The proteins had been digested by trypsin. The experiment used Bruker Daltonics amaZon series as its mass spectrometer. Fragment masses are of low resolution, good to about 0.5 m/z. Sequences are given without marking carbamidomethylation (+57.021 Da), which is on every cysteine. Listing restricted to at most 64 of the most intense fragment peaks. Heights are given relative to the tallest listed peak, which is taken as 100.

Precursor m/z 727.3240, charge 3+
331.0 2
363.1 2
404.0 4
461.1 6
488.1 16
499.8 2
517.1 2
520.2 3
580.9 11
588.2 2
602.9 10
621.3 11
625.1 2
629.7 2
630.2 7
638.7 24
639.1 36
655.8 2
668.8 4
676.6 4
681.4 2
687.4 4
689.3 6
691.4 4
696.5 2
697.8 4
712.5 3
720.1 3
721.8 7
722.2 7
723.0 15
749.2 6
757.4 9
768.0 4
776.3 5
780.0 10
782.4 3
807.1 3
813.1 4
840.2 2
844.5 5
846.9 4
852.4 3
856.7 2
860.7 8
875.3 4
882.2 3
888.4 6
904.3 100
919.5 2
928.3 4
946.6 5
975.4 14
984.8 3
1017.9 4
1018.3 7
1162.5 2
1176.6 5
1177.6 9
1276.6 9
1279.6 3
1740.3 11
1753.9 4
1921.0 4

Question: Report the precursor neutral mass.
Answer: Evaluating 3 × (m/z − 1.00728) gives 2178.950 Da.

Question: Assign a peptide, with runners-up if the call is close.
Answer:
#1 SDKPVMVDFWAPWCGPCK | 99%

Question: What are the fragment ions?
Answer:
* 461.1 = y4
* 621.3 = y5
* 904.3 = y7
* 975.4 = y8
* 488.1 = y8^2
* 580.9 = y9^2
* 712.5 = y11^2
* 757.4 = b7
* 1276.6 = b11
* 639.1 = b11^2
* 687.4 = b12^2
* 780.0 = b13^2
* 860.7 = b14^2
* 1177.6 = a10